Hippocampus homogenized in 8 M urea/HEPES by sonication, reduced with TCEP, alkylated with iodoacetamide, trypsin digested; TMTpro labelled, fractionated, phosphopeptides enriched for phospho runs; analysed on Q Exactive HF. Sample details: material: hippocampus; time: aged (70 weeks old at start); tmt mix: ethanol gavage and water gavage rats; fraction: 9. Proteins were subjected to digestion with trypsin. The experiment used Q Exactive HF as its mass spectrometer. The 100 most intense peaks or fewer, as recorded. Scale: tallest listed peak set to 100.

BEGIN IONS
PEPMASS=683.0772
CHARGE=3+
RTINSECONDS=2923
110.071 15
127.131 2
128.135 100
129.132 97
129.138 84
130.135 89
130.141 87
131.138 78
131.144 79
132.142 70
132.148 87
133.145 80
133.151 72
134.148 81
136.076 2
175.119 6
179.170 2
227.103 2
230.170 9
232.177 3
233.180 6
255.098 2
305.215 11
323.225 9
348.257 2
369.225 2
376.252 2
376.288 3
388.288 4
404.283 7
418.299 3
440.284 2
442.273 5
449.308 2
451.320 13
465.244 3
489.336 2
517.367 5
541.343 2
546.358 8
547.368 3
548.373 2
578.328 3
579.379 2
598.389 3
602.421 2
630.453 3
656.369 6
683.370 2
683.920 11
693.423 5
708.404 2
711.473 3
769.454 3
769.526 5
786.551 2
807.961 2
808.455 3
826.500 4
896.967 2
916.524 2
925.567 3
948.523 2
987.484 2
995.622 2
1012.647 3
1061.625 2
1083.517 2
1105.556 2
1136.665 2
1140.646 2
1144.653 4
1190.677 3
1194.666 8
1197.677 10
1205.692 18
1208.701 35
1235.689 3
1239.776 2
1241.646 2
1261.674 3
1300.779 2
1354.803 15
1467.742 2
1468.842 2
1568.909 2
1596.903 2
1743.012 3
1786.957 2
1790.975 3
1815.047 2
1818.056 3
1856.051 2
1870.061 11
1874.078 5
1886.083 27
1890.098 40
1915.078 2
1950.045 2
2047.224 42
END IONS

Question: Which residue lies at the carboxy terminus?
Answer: K, that is, lysine.

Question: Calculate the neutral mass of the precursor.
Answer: 2046.210 Da. Working: subtract the proton mass 1.00728 from the m/z, then multiply by 3.

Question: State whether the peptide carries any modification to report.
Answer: Yes, the peptide is modified: a TMTpro tag on the N-terminus, deamidation on N9 and a TMTpro tag on K12.

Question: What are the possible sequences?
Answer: [+304.2071]-VLIRPEVQN[+0.9840]NQK[+304.2071] (99%)

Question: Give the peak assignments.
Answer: 128.135 is reporter ion | 129.132 is reporter ion | 130.135 is reporter ion | 132.148 is reporter ion | 130.141 is reporter ion | 129.138 is reporter ion | 134.148 is reporter ion | 133.145 is reporter ion | 131.144 is reporter ion | 131.138 is reporter ion | 133.151 is reporter ion | 132.142 is reporter ion | 2047.224 is precursor | 1354.803 is b9 | 451.320 is y1 | 305.215 is intact tag | 404.283 is b1 | 769.526 is b4-NH3 | 517.367 is b2 | 693.423 is y3 | 808.455 is y4 | 1012.647 is b6 | 376.288 is a1 | 1261.674 is y8 | 630.453 is b3 | 1596.903 is b11 | 1568.909 is a11 | 786.551 is b4 | 1468.842 is b10 | 1239.776 is b8 | 995.622 is b6-NH3 | 127.131 is reporter ion | 579.379 is y2